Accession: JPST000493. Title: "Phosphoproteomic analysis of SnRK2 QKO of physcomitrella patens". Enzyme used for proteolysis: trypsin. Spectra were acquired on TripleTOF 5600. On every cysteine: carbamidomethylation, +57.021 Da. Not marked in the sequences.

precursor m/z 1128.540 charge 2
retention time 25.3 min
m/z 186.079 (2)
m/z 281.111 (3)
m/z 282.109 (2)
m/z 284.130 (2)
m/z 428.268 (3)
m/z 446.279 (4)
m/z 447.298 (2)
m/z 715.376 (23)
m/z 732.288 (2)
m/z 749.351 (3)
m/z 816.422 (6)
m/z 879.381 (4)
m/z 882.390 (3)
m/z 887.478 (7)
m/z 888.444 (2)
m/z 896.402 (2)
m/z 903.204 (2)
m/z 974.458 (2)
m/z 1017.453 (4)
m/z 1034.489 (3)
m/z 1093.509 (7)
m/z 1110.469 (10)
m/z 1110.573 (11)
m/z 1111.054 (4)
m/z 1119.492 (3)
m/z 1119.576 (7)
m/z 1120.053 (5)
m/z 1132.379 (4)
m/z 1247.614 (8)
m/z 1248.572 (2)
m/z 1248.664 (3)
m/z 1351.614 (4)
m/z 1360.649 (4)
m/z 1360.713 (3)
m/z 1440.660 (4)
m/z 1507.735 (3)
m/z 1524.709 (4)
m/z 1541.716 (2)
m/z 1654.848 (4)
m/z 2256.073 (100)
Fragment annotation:
y6: 715.376
y7: 816.422
y8: 887.478
y11: 1247.614
y12: 1360.713
y13: 1507.735
y14: 1654.848
b8: 896.402
b13: 1440.660
b14: 1541.716
b7-NH3: 732.288
b8-NH3: 879.381
b12-H2O: 1351.614
b14-NH3: 1524.709
p-NH3++: 1120.053
Ranked matches: {"NTNGSQFFLCTVATPWLDGK": "90%"}
Backbone bonds with an ion: 7 of 19; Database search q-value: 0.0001; Neutral mass: 2255.065 Da; Stretches of unproven order: N1-Q6, C10-V12, P15-K20